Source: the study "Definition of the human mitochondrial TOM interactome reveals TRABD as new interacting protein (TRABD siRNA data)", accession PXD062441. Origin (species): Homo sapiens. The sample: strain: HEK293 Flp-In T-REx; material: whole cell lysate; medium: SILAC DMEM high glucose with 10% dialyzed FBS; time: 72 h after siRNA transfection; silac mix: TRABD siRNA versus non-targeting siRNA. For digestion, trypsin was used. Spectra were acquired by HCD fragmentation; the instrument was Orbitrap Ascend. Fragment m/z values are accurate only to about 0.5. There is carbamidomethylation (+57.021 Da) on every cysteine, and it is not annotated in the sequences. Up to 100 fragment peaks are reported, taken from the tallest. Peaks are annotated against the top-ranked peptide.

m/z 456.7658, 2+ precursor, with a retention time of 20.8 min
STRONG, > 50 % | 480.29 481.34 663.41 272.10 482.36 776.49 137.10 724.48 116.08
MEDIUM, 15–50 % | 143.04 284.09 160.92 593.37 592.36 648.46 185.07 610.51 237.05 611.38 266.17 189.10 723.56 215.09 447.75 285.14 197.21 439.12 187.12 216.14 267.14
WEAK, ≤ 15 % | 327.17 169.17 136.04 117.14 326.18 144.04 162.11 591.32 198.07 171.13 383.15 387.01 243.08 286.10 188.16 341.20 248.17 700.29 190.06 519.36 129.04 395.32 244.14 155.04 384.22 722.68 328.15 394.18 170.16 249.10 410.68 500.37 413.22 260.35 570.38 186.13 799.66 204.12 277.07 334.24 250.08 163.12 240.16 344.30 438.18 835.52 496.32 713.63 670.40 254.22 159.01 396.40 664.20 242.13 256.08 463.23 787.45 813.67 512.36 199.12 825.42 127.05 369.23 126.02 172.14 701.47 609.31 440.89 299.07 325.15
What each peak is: [(185.07, "y1"), (272.10, "y2"), (387.01, "y3"), (500.37, "y4"), (663.41, "y5"), (776.49, "y6"), (413.22, "b3"), (254.22, "y2-H2O"), (369.23, "y3-H2O"), (395.32, "b3-H2O"), (447.75, "parent-H2O(2+)"), (136.04, "imm Y")]
Proposed peptide: K(+8)LYIDSR(+10)
Probability correct: 0.99
PTMs: a heavy SILAC label on K1 and a heavy SILAC label on R7; Monoisotopic mass: 911.5195 Da; Error: -2.7 ppm; Matched intensity: 18%; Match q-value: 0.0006; Protein match: Vesicle-trafficking protein SEC22b (SEC22B, O75396); Protein's organism: Homo sapiens; Residues whose order the peaks leave open: none